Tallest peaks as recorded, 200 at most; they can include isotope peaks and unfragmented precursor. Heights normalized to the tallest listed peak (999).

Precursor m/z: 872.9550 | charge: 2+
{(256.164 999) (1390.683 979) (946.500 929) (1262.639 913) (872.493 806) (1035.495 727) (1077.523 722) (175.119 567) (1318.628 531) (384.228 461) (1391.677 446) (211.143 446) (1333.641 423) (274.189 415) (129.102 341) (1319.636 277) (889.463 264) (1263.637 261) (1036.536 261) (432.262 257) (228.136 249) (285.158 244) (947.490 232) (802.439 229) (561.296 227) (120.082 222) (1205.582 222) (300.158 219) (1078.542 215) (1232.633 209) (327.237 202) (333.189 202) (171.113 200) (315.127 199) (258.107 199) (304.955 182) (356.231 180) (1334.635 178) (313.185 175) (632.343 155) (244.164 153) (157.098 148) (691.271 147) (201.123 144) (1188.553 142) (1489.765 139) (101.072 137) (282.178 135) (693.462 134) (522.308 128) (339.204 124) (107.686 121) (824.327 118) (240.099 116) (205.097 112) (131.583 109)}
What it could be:
* VGVVGAGQMGSGIAEVSAR	99%
Modifications: none; Calculated monoisotopic mass: 1743.8938 Da; Precursor error: +1.0 ppm; Bonds covered: 15 of 18; Source protein: 3-hydroxybutyryl-CoA dehydrogenase (fadB2, P9WNP7); Location: 8-26; Neutral mass: 1743.895 Da; Residues the ladder does not order: V1-G2, G12-I13, S17-A18
Identified fragments:
175.119  y1
333.189  y3
432.262  y4
561.296  y5
632.343  y6
802.439  y8
889.463  y9
946.500  y10
1077.523  y11
1205.582  y12
1262.639  y13
1333.641  y14
1390.683  y15
1489.765  y16
157.098  b2
256.164  b3
1188.553  y12-NH3
522.308  b7-H2O
129.102  a2
171.113  int GI
228.136  int VGA
285.158  int VGAG
313.185  int GVVG
101.072  Q immonium
1263.637  y13 13C
1334.635  y14 13C
1391.677  y15 13C

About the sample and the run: The analysed material came from Mycobacterium tuberculosis. Experimental condition: material: cells; medium: Middlebrook 7H9 with OADC; extract: whole-cell lysate, in-gel trypsin digest. Protease for the digest: trypsin. Recorded on Q Exactive.